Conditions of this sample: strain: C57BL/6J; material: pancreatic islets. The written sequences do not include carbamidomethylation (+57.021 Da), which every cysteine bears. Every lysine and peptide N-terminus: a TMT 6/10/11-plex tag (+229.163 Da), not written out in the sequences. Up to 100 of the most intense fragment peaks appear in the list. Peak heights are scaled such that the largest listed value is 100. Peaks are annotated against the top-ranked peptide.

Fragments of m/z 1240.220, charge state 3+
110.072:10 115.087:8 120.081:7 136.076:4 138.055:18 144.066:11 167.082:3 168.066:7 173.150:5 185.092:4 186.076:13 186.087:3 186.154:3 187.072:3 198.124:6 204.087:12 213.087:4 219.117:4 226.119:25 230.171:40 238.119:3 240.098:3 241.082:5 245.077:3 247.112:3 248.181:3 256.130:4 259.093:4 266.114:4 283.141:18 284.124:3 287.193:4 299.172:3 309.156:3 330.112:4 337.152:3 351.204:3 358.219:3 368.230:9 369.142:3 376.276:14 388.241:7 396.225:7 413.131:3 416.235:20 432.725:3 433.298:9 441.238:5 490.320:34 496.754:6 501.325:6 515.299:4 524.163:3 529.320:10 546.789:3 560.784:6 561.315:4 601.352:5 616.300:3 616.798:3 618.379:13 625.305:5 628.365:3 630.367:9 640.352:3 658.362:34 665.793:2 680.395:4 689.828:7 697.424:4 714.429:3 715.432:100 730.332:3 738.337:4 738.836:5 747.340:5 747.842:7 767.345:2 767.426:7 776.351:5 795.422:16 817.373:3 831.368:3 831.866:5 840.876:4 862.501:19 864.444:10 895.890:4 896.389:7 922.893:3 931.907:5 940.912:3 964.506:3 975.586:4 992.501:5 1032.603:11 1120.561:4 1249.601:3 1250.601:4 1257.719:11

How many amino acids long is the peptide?
29 residues.

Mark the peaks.
y1 376.276, y2 433.298, y3 490.320, y4 618.379, y5 715.432, y5^2+ 358.219, y6 862.501, y7 975.586, y8 1032.603, y10 1257.719, b1 287.193, b2 416.235, b3 529.320, b4 658.362, b5 795.422, y4-NH3 601.352, b4-H2O 640.352, b6-H3PO4 864.444, b6-H3PO4^2+ 432.725, b7-H3PO4 992.501, b7-H3PO4^2+ 496.754, b8-H3PO4 1120.561, b8-H3PO4^2+ 560.784, b9-H3PO4 1249.601, b9-H3PO4^2+ 625.305, b10-H3PO4^2+ 689.828, b11-H3PO4^2+ 747.340, a2 388.241, a3 501.325, a4 630.367, a5 767.426, internal QG 186.087, internal GE 187.072, internal PQ-CO 198.124, internal M(ox)V-CO 219.117, internal PQ 226.119, internal EE-H2O 241.082, internal ED 245.077, internal M(ox)V 247.112, internal EE 259.093, internal PQG 283.141, internal QGL 299.172, internal PQGL 396.225, H immonium 110.072, F immonium 120.081, intact tag 230.171, b11-H3PO4^2+ isotope 747.842, b9-H3PO4 isotope 1250.601

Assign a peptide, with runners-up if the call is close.
GELEHS(ph)QQEEDGEEAM(ox)VGT(ph)PQGLFPQGGK
Confidence in the match: very strong

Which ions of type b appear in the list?
b1, b2, b3, b4 and b5.

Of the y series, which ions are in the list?
y1, y2, y3, y4, y5, y6, y7, y8 and y10.

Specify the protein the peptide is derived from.
Chromogranin-A (Chga, P26339), residues 303 to 331.

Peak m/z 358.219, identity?
m/z 358.219 = y5^2+; the last 5 residues (PQGGK), charge 2+.